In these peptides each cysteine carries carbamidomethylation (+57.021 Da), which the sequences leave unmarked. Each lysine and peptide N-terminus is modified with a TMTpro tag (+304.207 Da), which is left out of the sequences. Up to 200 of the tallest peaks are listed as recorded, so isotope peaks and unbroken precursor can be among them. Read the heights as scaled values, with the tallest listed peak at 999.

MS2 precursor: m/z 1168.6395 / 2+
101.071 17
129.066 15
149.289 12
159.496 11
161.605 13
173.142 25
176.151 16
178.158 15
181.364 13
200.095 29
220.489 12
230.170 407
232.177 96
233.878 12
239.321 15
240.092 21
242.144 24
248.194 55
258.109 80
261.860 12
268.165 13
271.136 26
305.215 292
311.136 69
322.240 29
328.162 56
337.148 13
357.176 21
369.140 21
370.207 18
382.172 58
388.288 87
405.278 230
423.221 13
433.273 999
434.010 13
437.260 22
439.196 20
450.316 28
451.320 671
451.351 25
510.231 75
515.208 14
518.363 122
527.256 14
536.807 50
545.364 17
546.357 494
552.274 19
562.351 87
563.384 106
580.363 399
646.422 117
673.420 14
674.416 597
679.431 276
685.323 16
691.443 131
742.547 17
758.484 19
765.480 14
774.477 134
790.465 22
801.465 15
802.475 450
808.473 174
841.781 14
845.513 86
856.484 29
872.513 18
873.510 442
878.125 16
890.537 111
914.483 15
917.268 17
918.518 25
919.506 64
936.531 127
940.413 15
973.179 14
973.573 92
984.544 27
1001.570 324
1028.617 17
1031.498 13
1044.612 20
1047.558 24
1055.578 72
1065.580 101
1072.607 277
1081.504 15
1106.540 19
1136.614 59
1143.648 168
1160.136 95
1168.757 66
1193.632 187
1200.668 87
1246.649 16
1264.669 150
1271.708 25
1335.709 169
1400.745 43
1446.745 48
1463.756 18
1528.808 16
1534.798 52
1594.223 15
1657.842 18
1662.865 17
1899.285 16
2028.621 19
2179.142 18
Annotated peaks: 433.273: b1; 451.320: y1; 674.416: b3; 546.357: b2; 802.475: b4; 873.510: b5; 580.363: y2; 1001.570: b6; 305.215: tag ion; 1072.607: b7; 679.431: y3; 405.278: a1; 1193.632: y8; 808.473: y4; 1335.709: y10; 1143.648: b8; 1264.669: y9; 774.477: a4; 936.531: y5; 518.363: a2; 646.422: a3; 1065.580: y6; 1160.136: parent-NH3^2; 973.573: a6; 1200.668: b9; 562.351: y2-H2O; 845.513: a5; 258.109: int. EQ; 1055.578: b7-NH3; 919.506: y5-NH3; 1136.614: y7; 328.162: int. QQA; 1534.798: y12; 1446.745: y11-NH3; 1400.745: b11; 856.484: b5-NH3; 984.544: b6-NH3; 918.518: y5-H2O; 1271.708: b10; 1047.558: y6-H2O; 790.465: y4-H2O; 357.176: int. QEV; 1044.612: a7; 370.207: int. LQQ; 1657.842: b13; 1463.756: y11; 1662.865: y13; 101.071: imm(Q); 1528.808: b12; 1246.649: y9-H2O; 129.066: int. AG
Sequences that fit:
1) QLQQAQAAGAEQEVEK, very strong, 99%
Formula: C87[13C]14H168N24[15N]4O34
Mass error: +0.7 ppm
Intensity explained: 79%
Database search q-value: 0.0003
From protein: Flap endonuclease 1 (FEN1, P39748)
Position in protein: 110-125
Organism: Homo sapiens
Order taken from the database: none

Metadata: The sample is from Homo sapiens. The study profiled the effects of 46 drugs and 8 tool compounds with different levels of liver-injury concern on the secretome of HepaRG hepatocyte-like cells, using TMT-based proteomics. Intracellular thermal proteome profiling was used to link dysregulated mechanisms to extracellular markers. Secretome or cell samples prepared by SP3 with trypsin/LysC digestion, TMT or TMTpro labelling, and high-pH reversed-phase fractionation. Nano-LC C18 (50 cm) separation, data-dependent HCD on Q Exactive or Orbitrap Fusion Lumos. Sample conditions: strain: HepaRG. The enzyme used for digestion was trypsin.